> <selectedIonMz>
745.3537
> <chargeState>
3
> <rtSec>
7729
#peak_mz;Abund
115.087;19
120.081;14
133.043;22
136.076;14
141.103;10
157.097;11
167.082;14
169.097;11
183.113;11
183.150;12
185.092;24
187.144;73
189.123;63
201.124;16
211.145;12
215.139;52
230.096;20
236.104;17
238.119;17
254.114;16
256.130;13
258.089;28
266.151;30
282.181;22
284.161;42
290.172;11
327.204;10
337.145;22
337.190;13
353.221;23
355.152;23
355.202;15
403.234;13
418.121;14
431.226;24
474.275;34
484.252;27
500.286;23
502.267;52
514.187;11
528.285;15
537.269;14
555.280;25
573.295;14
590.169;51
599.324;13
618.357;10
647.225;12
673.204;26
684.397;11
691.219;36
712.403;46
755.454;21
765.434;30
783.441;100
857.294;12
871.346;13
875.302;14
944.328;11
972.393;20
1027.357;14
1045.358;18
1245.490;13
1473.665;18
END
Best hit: APSVFPLAPC(cam)C(cam)GDTPSSTVTLG
Confidence in the match: probable
Other possibilities: nothing close
Modifications: carbamidomethylation on C10 and carbamidomethylation on C11; Bond coverage: 10 of 21; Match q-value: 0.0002; Observed mass: 2233.039 Da; Specificity: one end was not made by the enzyme
Interpreted peaks: [(189.123, "y2"), (290.172, "y3"), (169.097, "b2"), (256.130, "b3"), (355.202, "b4"), (502.267, "b5"), (599.324, "b6"), (712.403, "b7"), (783.441, "b8"), (1473.665, "b14"), (238.119, "b3-H2O"), (337.190, "b4-H2O"), (484.252, "b5-H2O"), (765.434, "b8-H2O"), (141.103, "a2"), (327.204, "a4"), (474.275, "a5"), (266.151, "internal PSV-H2O"), (282.181, "internal PLA"), (284.161, "internal PSV"), (418.121, "internal PC(cam)C(cam)"), (528.285, "internal PSVFP"), (590.169, "internal PC(cam)C(cam)GD"), (691.219, "internal PC(cam)C(cam)GDT"), (120.081, "F immonium"), (133.043, "C(cam) immonium")]

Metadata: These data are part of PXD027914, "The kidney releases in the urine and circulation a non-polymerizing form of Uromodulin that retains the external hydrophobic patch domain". The analysed material came from Homo sapiens. Sample conditions: material: urine; method: Orbitrap Exploris 480, FAIMS 3 compensation voltages, 180 min gradient. Protease: trypsin. The fragments were produced by HCD.